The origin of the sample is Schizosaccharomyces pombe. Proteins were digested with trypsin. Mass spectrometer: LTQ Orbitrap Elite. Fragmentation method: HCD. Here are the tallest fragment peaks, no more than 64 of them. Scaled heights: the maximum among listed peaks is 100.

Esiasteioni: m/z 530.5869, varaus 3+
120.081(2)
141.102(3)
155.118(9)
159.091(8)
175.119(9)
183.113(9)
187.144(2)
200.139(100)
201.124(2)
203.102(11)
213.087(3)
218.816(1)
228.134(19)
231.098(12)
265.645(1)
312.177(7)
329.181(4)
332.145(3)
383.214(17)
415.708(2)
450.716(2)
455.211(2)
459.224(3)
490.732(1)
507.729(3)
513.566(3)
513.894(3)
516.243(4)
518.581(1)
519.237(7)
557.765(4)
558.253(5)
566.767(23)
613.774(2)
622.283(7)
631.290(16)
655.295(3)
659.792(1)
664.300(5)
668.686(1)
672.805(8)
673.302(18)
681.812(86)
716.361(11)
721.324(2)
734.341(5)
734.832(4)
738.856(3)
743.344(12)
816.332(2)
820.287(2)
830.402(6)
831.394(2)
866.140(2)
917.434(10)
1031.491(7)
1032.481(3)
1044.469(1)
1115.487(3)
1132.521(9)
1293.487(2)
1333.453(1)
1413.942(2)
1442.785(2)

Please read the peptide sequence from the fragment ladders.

Precursor: m/z 530.5869; charge: 3+; neutral mass: 1588.739 Da.

Beginning at water plus a proton (19.018), read the y ions from the C-terminus:
y1 175.119: +156.101 = R
y2 312.177: +137.058 = H
y3 383.214: +71.037 = A
y5 716.361: +333.147 = possibly F + W (order not shown)
y6 830.402: +114.041 = N
y7 917.434: +87.032 = S
y8 1031.491: +114.057 = N
y9 1132.521: +101.030 = T
MH+ - last y ion: 457.23 = a gap of unknown composition

Stepping through the b ions from the N-terminus, beginning from a proton (1.007):
b2 228.134: +227.127 = possibly A + R, or L/I + N, or Q + V (order not shown)
b3 329.181: +101.047 = T

b 329.181 plus y 1132.521 differs from the neutral mass plus two protons by 129.05 = E

Putting the steps together: (227.127 Da)TETNSN(333.147 Da)AHR. This is not a full sequence.

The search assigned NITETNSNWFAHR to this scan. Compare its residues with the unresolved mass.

Gap 227.127 -> NI (227.127)
Gap 333.147 -> WF (333.148)
The whole peptide comes to 1588.738 Da, against 1588.739 measured.

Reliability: 99%
Fragment matches:
imm. F	120.081
imm. W	159.091
y1	175.119
a2	200.139
int TE-CO	203.102
int TE-H2O	213.087
b2	228.134
int TE	231.098
y4^2	265.645
y2	312.177
b3	329.181
int TET	332.145
y3	383.214
y6^2	415.708
y7^2	459.224
y8-NH3^2	507.729
y8^2	516.243
int NWFA	519.237
y9-H2O^2	557.765
y9-NH3^2	558.253
y9^2	566.767
y10-H2O^2	622.283
y10^2	631.290
b6-H2O	655.295
y11-H2O^2	672.805
y11^2	681.812
y5	716.361
y6	830.402
y7	917.434
y8	1031.491
y9-NH3	1115.487
y9	1132.521